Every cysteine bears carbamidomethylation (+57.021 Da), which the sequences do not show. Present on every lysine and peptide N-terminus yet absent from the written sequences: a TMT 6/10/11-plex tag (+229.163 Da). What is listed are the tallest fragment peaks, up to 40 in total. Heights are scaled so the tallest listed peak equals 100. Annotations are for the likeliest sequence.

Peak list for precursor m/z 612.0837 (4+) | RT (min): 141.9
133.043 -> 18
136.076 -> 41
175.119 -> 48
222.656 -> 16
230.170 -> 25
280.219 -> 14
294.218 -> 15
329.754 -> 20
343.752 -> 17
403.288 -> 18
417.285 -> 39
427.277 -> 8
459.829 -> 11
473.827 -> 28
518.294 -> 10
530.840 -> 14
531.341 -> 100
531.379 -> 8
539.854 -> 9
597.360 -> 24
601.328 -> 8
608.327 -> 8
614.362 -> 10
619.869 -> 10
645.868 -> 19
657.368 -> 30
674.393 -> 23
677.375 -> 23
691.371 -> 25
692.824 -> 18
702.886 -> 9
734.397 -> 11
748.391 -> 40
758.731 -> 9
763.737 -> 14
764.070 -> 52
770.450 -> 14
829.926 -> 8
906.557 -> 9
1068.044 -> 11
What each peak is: [(133.043, "Imm-C(cam)"), (136.076, "Imm-Y"), (175.119, "y1"), (222.656, "y3++"), (230.170, "cleaved tag"), (294.218, "b1++"), (343.752, "b2++"), (417.285, "b3++"), (427.277, "y3-NH3"), (473.827, "b4++"), (531.341, "b5++"), (657.368, "y5-NH3"), (674.393, "y5"), (691.371, "b7++"), (692.824, "y10++"), (748.391, "b8++"), (770.450, "y6-NH3"), (829.926, "b9++")]
Top candidate: KVFLDCCNYITELRR, 99%
Precursor error: -0.7 ppm | Explained intensity: 62% | Backbone bonds with an ion: 11 of 14 | Taxon: Homo sapiens | Neutral mass: 2444.306 Da | Order not fixed by the main ion series: T11-E12, L13-R14

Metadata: Sample: Homo sapiens. Sample conditions: material: lung tissue; clinical group: never-smoker lung adenocarcinoma without EGFR or ALK alteration; extract: tryptic peptides, high-pH reversed-phase fraction, global proteome; fraction: 23. Digestion was done with trypsin. Fragment spectra were generated by HCD and measured on Q Exactive.